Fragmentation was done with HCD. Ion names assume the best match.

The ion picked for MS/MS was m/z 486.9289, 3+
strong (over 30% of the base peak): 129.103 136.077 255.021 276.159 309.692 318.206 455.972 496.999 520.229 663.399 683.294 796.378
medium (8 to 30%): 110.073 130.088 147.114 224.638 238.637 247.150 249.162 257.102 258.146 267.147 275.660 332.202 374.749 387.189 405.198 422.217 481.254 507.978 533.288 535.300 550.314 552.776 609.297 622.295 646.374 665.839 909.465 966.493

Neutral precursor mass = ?
It is 1457.765 Da, since (m/z − 1.00728) × 3 gives that value.

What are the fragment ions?
683.294	y5
796.378	y6
520.229	y4
129.103	y1-H2O
136.077	immonium Y
276.159	y2
663.399	b6
147.114	y1
387.189	y3-H2O
481.254	prec-NH3³⁺
258.146	y2-H2O
550.314	b5
238.637	b4-NH3²⁺
267.147	b5-NH3²⁺
646.374	b6-NH3
130.088	y1-NH3
332.202	b6²⁺
110.073	immonium H
533.288	b5-NH3
966.493	y8
275.660	b5²⁺
909.465	y7
247.150	b4²⁺
405.198	y3
665.839	y11²⁺
422.217	internal-INHG
609.297	y10²⁺

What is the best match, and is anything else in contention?
KINHGILYDEEK
Probability correct: 99%

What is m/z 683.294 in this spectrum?
m/z 683.294 is due to y5, that is, the last 5 residues (YDEEK), charge 1+.